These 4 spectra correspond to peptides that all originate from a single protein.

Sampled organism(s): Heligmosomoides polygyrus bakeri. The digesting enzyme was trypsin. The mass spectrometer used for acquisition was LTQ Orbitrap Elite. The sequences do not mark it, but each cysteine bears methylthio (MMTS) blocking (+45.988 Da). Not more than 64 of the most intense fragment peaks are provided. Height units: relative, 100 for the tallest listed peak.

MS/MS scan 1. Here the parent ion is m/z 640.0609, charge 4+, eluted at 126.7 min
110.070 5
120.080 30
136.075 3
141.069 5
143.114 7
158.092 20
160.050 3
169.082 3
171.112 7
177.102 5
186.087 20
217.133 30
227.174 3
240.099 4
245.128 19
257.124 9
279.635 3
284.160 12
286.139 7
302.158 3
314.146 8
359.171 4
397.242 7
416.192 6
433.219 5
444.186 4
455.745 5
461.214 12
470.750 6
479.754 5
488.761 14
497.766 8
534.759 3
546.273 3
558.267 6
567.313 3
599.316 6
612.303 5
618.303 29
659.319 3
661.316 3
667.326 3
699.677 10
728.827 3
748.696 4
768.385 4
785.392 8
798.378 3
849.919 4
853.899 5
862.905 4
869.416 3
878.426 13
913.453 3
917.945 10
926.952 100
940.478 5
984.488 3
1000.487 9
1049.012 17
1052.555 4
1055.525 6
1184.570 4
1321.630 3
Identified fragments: 599.316 (y5); 785.392 (y6 +W); 913.453 (y7 +Q); 984.488 (y8 +A); 1055.525 (y9 +A); 1184.570 (y10 +E); 1321.630 (y11 +H); 661.316 (y11^2+); 768.385 (y13^2+ +LT); 849.919 (y14^2+ +Y); 878.426 (y15^2+ +G); 926.952 (y16^2+ +P); 618.303 (y16^3+); 1000.487 (y17^2+ +F); 667.326 (y17^3+); 1049.012 (y18^2+ +P); 699.677 (y18^3+); 748.696 (y19^3+ +F); 186.087 (b2 +NA); 257.124 (b3 +A); 314.146 (b4 +G); 461.214 (b5 +F); 558.267 (b6 +P); 869.416 (y15-18^2+); 917.945 (y16-18^2+); 240.099 (b3-17); 444.186 (b5-17); 158.092 (a2); 433.219 (a5); 217.133 (internal FP-28); 245.128 (internal FP); 110.070 (imm H); 120.080 (imm F); 136.075 (imm Y)
Possible sequences: {"NAAGFPFPGYLTHEAAQWSDIHK": "99%"}

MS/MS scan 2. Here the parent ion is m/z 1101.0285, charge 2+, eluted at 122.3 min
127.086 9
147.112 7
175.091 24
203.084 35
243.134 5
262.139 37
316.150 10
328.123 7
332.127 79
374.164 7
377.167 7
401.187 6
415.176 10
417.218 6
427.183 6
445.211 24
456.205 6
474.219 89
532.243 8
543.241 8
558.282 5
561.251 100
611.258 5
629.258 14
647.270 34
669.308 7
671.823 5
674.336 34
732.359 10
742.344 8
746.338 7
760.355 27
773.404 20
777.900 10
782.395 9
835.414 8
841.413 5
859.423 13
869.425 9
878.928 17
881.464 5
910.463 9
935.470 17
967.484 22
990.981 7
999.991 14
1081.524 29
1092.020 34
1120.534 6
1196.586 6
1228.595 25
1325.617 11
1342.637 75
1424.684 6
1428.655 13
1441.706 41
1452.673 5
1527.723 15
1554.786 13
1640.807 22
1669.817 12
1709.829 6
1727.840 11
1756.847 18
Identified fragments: 147.112 (y1 +K); 262.139 (y2 +D); 377.167 (y3 +D); 474.219 (y4 +P); 561.251 (y5 +S); 674.336 (y6 +I); 773.404 (y7 +V); 910.463 (y8 +H); 967.484 (y9 +G); 1081.524 (y10 +N); 1228.595 (y11 +F); 1342.637 (y12 +N); 671.823 (y12^2+); 1441.706 (y13 +V); 1554.786 (y14 +L); 777.900 (y14^2+); 1669.817 (y15 +D); 835.414 (y15^2+); 1756.847 (y16 +S); 878.928 (y16^2+); 935.470 (y17^2+ +L); 999.991 (y18^2+ +E); 203.084 (b2 +AM); 332.127 (b3 +E); 445.211 (b4 +L); 532.243 (b5 +S); 647.270 (b6 +D); 760.355 (b7 +L); 859.423 (b8 +V); 1120.534 (b10 +NF); 1428.655 (b13 +NGH); 1527.723 (b14 +V); 1640.807 (b15 +I); 1727.840 (b16 +S); 456.205 (y4-18); 543.241 (y5-18); 1325.617 (y12-17); 1424.684 (y13-17); 990.981 (y18-18^2+); 629.258 (b6-18); 742.344 (b7-18); 841.413 (b8-18); 1709.829 (b16-18); 175.091 (a2); 417.218 (a4); 732.359 (a7); 1092.020 (precursor-18^2+); 243.134 (internal EL); 316.150 (internal LSD)
Possible sequences: {"AMELSDLVNFNGHVISPDDK": "99%"}

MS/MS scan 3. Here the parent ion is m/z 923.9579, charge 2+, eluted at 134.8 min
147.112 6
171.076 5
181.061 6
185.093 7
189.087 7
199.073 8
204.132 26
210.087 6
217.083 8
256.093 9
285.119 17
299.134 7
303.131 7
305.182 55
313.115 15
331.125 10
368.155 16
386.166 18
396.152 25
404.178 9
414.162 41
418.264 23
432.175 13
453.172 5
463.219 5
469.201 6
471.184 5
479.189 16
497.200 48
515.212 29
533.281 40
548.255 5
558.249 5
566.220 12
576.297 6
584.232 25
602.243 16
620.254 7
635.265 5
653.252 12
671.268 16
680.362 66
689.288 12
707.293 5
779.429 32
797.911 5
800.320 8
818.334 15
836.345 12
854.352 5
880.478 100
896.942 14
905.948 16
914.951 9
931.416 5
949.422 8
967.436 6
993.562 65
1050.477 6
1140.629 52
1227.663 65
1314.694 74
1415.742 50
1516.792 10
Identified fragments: 147.112 (y1 +K); 204.132 (y2 +G); 305.182 (y3 +T); 418.264 (y4 +I); 680.362 (y6 +FD); 779.429 (y7 +V); 880.478 (y8 +T); 993.562 (y9 +I); 1140.629 (y10 +F); 1227.663 (y11 +S); 1314.694 (y12 +S); 1415.742 (y13 +T); 1516.792 (y14 +T); 217.083 (b2 +ES); 331.125 (b4 +GG); 432.175 (b5 +T); 620.254 (b7 +TS); 854.352 (b9 +SF); 967.436 (b10 +I); 199.073 (b2-18); 256.093 (b3-18); 313.115 (b4-18); 414.162 (b5-18); 515.212 (b6-18); 602.243 (b7-18); 836.345 (b9-18); 949.422 (b10-18); 1050.477 (b11-18); 189.087 (a2); 303.131 (a4); 404.178 (a5); 914.951 (precursor-18^2+); 463.219 (internal TVFD)
Possible sequences: {"ESGGTTSSFITVFDITGK": "99%"}

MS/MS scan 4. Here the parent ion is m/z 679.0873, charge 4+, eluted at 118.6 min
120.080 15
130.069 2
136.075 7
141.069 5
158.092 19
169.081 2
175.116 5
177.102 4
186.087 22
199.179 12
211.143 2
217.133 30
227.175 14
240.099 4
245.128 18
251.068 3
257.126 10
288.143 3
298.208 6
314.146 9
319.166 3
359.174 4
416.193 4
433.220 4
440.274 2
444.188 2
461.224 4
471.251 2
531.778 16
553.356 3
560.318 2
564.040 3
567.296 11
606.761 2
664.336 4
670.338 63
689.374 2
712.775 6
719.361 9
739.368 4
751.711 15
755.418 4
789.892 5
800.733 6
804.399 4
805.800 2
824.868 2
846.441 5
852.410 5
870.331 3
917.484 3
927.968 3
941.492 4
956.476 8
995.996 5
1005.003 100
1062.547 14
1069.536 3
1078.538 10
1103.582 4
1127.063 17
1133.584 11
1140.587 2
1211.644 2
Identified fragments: 175.116 (y1 +R); 440.274 (y3 +HK); 553.356 (y4 +I); 755.418 (y6 +SD); 941.492 (y7 +W); 471.251 (y7^2+); 1140.587 (y9 +AQ); 739.368 (y12^2+ +HEA); 789.892 (y13^2+ +T); 846.441 (y14^2+ +L); 927.968 (y15^2+ +Y); 956.476 (y16^2+ +G); 1005.003 (y17^2+ +P); 670.338 (y17^3+); 1078.538 (y18^2+ +F); 719.361 (y18^3+); 1127.063 (y19^2+ +P); 751.711 (y19^3+); 800.733 (y20^3+ +F); 186.087 (b2 +NA); 257.126 (b3 +A); 314.146 (b4 +G); 995.996 (y17-18^2+); 240.099 (b3-17); 444.188 (b5-17); 158.092 (a2); 217.133 (internal FP-28); 245.128 (internal FP); 120.080 (imm F); 136.075 (imm Y)
Possible sequences: {"NAAGFPFPGYLTHEAAQWSDIHKR": "99%"}

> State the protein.
Apyrase-2 (apy-2, G4WZX8).

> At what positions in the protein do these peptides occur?
AMELSDLVNFNGHVISPDDK (114-133), NAAGFPFPGYLTHEAAQWSDIHK (221-243), NAAGFPFPGYLTHEAAQWSDIHKR (221-244), ESGGTTSSFITVFDITGK (316-333).

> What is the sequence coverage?
They cover 62 of 353 residues (18%).